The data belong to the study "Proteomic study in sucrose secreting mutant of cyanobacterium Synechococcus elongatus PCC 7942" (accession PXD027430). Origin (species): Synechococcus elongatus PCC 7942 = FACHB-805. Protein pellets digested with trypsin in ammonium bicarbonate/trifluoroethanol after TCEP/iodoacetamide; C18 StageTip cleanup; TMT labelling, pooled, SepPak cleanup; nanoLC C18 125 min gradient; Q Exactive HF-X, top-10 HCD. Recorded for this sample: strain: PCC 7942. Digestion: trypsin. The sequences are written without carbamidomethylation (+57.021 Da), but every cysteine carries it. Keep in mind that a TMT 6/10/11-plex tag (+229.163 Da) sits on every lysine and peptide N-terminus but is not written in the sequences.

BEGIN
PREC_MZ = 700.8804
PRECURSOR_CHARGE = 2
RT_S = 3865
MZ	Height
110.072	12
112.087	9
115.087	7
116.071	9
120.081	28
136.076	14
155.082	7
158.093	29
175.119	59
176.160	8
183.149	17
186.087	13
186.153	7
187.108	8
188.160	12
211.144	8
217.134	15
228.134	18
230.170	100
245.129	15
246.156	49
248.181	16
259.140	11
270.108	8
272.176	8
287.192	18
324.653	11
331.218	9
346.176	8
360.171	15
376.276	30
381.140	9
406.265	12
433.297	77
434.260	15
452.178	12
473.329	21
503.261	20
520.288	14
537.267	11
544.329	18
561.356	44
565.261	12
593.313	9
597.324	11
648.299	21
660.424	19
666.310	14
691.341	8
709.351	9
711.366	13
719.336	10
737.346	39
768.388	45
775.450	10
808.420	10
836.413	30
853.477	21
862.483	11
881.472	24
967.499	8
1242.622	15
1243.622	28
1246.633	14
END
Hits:
#1 GFYNGLPFTR (almost certain, 99%)
PTMs: only the fixed ones; Chemical formula: C64[13C]4H98N15[15N]O16; Intensity explained: 38%; Observed mass: 1399.746 Da
Annotated peaks: 175.119 -> y1+; 520.288 -> y4+; 967.499 -> y8+; 287.192 -> b1+; 434.260 -> b2+; 597.324 -> b3+; 711.366 -> b4+; 768.388 -> b5+; 881.472 -> b6+; 158.093 -> y1-NH3+; 259.140 -> y2-NH3+; 503.261 -> y4-NH3+; 406.265 -> a2+; 853.477 -> a6+; 346.176 -> internal-PFT; 112.087 -> imm. R-NH3; 120.081 -> imm. F; 136.076 -> imm. Y; 230.170 -> tag ion